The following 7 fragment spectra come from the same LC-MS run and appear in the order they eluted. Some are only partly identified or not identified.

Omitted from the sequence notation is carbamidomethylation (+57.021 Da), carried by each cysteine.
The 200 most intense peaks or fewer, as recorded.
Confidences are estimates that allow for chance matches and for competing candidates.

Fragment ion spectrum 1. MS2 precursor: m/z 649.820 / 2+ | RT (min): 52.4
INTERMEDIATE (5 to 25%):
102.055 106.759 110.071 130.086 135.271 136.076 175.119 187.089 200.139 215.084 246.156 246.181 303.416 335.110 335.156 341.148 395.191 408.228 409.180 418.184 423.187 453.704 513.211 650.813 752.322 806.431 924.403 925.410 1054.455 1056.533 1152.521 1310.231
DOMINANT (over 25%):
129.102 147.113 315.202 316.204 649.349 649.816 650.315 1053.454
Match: no peptide assigned
Observed mass: 1297.625 Da

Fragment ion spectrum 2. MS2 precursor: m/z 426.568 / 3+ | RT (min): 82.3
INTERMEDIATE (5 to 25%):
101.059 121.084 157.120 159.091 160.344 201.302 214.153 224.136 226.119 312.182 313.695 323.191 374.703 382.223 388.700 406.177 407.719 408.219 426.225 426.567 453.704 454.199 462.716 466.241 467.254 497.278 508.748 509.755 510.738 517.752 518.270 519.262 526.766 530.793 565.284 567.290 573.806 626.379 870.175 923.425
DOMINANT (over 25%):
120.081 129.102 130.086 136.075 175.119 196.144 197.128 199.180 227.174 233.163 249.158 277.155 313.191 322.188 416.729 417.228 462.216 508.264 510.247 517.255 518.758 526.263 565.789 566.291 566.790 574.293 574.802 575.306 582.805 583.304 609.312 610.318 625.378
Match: LKPGERIVEAK plus a calcium ion in place of two protons (+37.947 Da), site not determined - 0.40
Observed mass: 1276.682 Da
Fragment annotation:
582.805 y10²⁺
416.729 b7²⁺
574.293 y10-NH3²⁺
518.758 y9²⁺
417.228 b7²⁺ isotope
583.304 y10²⁺ isotope
129.102 y1-H2O
566.790 b10²⁺ isotope
510.247 y9-NH3²⁺
566.291 b10²⁺
130.086 y1-NH3
426.567 prec³⁺
519.262 y9²⁺ isotope
407.719 b7-H2O²⁺
567.290 b10²⁺ 2nd isotope
408.219 b7-H2O²⁺ isotope
573.806 y10-H2O²⁺

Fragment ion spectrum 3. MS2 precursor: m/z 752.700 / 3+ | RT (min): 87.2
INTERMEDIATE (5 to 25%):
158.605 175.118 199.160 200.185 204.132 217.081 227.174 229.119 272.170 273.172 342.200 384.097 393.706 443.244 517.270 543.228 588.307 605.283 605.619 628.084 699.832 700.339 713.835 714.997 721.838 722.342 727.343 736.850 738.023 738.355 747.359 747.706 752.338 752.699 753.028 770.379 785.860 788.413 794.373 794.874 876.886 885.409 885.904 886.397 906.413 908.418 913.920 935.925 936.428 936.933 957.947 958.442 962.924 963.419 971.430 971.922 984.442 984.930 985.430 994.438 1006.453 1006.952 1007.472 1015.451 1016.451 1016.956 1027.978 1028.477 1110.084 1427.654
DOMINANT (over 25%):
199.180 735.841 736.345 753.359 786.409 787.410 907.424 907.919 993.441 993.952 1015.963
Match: LIDTPEFPKEYVPTAANQGK with a calcium ion in place of two protons (+37.947 Da); the site is not settled - 0.40
Observed mass: 2255.078 Da
Fragment annotation:
199.180 a2
786.409 y8
907.424 y16²⁺
735.841 b12²⁺
736.345 b12²⁺ isotope
787.410 y8 isotope
907.919 y16²⁺ isotope
753.359 prec³⁺ 2nd isotope
1015.451 y18²⁺
227.174 b2
908.418 y16²⁺ 2nd isotope
753.028 prec³⁺ isotope
958.442 y17²⁺ isotope
393.706 y8²⁺
736.850 b12²⁺ 2nd isotope
1006.453 y18-H2O²⁺
794.874 y14²⁺ isotope
217.081 internal DT
957.947 y17²⁺
1006.952 y18-H2O²⁺ isotope
788.413 y8 2nd isotope
342.200 b3
588.307 y6
204.132 y2
517.270 y5
794.373 y14²⁺
752.699 prec³⁺
714.997 y19³⁺
785.860 y14-NH3²⁺
229.119 internal ID
200.185 a2 isotope
443.244 b4

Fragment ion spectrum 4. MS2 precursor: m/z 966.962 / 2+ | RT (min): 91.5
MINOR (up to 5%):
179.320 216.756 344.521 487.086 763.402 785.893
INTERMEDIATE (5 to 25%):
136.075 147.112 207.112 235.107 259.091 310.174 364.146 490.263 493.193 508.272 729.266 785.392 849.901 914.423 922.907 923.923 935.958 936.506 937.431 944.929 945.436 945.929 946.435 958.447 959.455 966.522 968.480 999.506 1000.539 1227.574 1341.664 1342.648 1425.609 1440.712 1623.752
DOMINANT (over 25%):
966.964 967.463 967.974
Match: AYEEVDQVLTGPTPTYK with a sodium ion in place of a proton (+21.982 Da); the site is not settled - 0.90
Protein's organism: Bacillus atrophaeus | Observed mass: 1931.909 Da
Fragment annotation:
967.463 prec²⁺ isotope
966.964 prec²⁺
207.112 a2
1341.664 y12
235.107 b2
508.272 y4
310.174 y2
493.193 b4
147.112 y1
136.075 Imm-Y
785.392 y14²⁺
849.901 y15²⁺
364.146 b3
1440.712 y13
729.266 b6
958.447 prec-NH3²⁺
1623.752 b15
490.263 y4-H2O
259.091 internal EE
1227.574 b11
763.402 y7
785.893 y14²⁺ isotope

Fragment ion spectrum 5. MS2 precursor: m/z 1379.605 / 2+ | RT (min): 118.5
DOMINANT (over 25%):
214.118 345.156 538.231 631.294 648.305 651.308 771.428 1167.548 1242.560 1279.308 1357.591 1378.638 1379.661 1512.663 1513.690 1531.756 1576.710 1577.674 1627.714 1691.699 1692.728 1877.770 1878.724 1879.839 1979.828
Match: NVMVGFMTWDGYN(deam)YEDAIIM(ox)SER - 0.45; else NVMVGFMTWDGYNYEDAIIM(ox)SER with an M+1 precursor - 0.40
Protein's organism: Bacillus atrophaeus | Observed mass: 2757.195 Da
Fragment annotation (top candidate):
214.118 b2
345.156 b3
1242.560 y10
1692.728 y14
648.305 b6
1357.591 y11
1577.674 y13
651.308 y5
1979.828 y16
538.231 y4
631.294 b6-NH3

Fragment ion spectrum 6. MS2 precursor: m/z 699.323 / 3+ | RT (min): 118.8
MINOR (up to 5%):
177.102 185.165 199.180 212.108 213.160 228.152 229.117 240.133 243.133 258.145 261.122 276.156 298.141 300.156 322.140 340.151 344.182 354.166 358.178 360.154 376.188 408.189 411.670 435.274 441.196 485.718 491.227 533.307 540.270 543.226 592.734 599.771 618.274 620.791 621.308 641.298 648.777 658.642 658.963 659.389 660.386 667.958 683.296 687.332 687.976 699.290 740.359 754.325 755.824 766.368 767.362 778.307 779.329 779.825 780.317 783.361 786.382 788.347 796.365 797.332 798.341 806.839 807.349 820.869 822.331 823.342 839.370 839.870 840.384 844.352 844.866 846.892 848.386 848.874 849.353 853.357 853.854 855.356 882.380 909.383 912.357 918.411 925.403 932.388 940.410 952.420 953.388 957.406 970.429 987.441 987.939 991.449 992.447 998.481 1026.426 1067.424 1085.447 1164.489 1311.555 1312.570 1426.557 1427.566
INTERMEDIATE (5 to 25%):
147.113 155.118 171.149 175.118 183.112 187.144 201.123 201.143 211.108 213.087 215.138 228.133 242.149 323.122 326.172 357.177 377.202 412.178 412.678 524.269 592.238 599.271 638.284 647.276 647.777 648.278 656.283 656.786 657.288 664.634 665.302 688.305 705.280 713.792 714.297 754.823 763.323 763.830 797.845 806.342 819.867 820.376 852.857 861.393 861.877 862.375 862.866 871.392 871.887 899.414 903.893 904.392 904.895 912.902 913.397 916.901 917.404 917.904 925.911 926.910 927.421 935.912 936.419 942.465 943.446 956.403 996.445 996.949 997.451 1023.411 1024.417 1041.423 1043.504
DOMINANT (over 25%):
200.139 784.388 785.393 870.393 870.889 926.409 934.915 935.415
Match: no reliable match
Observed mass: 2094.947 Da

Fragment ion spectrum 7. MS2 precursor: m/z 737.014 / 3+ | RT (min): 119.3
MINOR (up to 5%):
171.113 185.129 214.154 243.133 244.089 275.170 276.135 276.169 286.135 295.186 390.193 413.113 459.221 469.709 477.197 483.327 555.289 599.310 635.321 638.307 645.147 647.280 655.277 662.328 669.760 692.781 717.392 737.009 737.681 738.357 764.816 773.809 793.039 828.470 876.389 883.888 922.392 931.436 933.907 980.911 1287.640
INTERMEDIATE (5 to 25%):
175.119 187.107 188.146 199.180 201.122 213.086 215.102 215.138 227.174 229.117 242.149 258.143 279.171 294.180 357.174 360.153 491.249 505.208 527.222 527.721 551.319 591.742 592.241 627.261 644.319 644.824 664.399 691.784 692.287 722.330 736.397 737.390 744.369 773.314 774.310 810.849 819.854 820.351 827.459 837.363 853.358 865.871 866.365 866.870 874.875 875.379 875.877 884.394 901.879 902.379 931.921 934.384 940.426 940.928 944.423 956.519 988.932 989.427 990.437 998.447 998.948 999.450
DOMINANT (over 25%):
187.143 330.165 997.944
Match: TLDIQLTDDEAEYISGIFK, carrying a calcium ion in place of two protons (+37.947 Da) at an undetermined site - 0.90
Protein's organism: Bacillus atrophaeus | Observed mass: 2208.020 Da
Fragment annotation:
187.143 a2
997.944 y17²⁺
330.165 b3
998.447 y17²⁺ isotope
294.180 y2
215.138 b2
551.319 y5
201.122 internal IS
998.948 y17²⁺ 2nd isotope
827.459 y7
940.426 y16²⁺
940.928 y16²⁺ isotope
989.427 y17-H2O²⁺ isotope
875.877 y15-NH3²⁺ isotope
188.146 a2 isotope
875.379 y15-NH3²⁺
242.149 internal IQ
664.399 y6
988.932 y17-H2O²⁺
874.875 y15-H2O²⁺
999.450 y17²⁺ 3rd isotope
884.394 y15²⁺ isotope
229.117 internal LD
819.854 y14²⁺
956.519 y8
931.921 y16-NH3²⁺
258.143 internal ISG
820.351 y14²⁺ isotope
810.849 y14-H2O²⁺
357.174 internal DIQ
737.009 prec³⁺
883.888 y15²⁺
214.154 internal IQ-CO
655.277 y11²⁺
171.113 internal GI
276.169 y2-H2O
931.436 y16-H2O²⁺
295.186 y2 isotope

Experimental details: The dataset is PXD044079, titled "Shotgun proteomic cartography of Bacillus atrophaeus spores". The sample under study is from Bacillus atrophaeus ATCC 9372. Conditions of this sample: strain: ATCC 9372; material: spores; extract: SDS-PAGE single band, trypsin digest. The digestion used trypsin. Instrument: Q Exactive HF.